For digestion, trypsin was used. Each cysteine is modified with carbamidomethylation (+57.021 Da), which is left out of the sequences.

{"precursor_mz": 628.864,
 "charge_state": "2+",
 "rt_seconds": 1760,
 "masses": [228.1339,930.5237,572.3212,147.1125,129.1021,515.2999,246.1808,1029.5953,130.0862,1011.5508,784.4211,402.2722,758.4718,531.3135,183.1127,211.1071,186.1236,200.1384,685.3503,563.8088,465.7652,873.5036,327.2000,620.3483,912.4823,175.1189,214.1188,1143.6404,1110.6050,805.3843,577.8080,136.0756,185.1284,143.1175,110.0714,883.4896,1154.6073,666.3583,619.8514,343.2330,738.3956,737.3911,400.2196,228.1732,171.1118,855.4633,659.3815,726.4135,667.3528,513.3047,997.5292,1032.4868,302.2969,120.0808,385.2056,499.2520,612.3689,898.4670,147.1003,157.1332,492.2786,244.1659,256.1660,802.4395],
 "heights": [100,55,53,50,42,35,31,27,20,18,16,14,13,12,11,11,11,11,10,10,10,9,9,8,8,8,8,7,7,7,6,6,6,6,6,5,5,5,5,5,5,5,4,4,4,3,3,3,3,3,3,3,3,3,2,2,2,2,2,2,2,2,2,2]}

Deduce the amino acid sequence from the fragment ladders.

The precursor at m/z 628.864, charge 2+, has a neutral mass of 1255.713 Da.

We read the y series from the C-terminus, starting from water plus a proton (19.018):
y1 147.1125: +128.0947 = K
y2 246.1808: +99.0683 = V
y? 402.2722: +156.0914 = a gap that may be R, or G + V (this step gives no order)
y? 531.3135: +129.0413 = E
y? 758.4718: +227.1583 = a gap that may be K + V (this step gives no order)
y? 873.5036: +115.0318 = D
y? 930.5237: +57.0201 = G
y? 1029.5953: +99.0716 = V
y? 1143.6404: +114.0451 = N
Remainder from the last y ion to MH+: 113.08 = L/I

Reading the b ions from the N-terminus, with a proton (1.007) as the start:
b2 228.1339: +227.1266 = a gap that may be A + R, or L/I + N, or Q + V (this step gives no order)
b3 327.2000: +99.0661 = V
b5 499.2520: +172.0520 = a gap that may be D + G (this step gives no order)
b7 726.4135: +227.1615 = a gap that may be K + V (this step gives no order)
b8 855.4633: +129.0498 = E
b9 912.4823: +57.0190 = G
b10 1011.5508: +99.0685 = V
b11 1110.6050: +99.0542 = V
The last b ion falls 128.11 short of MH+ minus water, which corresponds to K

Together the steps give LNVGD<227.1615>EGVVK, with each open stretch written as its mass. Each L may be isoleucine.

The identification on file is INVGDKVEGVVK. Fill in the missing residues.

KV accounts for the 227.1615 gap (calc. 227.163).
Peptide mass: 1255.714 Da (calculated).

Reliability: high, 99%
Assignments: y1 (147.1125) | y2 (246.1808) | y4 (402.2722) | y5 (531.3135) | y7 (758.4718) | y8 (873.5036) | y9 (930.5237) | y9++ (465.7652) | y10 (1029.5953) | y10++ (515.2999) | y11 (1143.6404) | y11++ (572.3212) | b2 (228.1339) | b3 (327.2000) | b5 (499.2520) | b7 (726.4135) | b8 (855.4633) | b9 (912.4823) | b10 (1011.5508) | b11 (1110.6050) | y1-H2O (129.1021) | y1-NH3 (130.0862) | y5-H2O (513.3047) | y6-H2O (612.3689) | y11-NH3++ (563.8088) | b2-NH3 (211.1071) | a2 (200.1384) | precursor-H2O++ (619.8514) | precursor-NH3++ (620.3483) | internal NV-CO (186.1236) | internal NV (214.1188) | internal GVV (256.1660) | internal VEGV (385.2056) | internal VGDK (400.2196)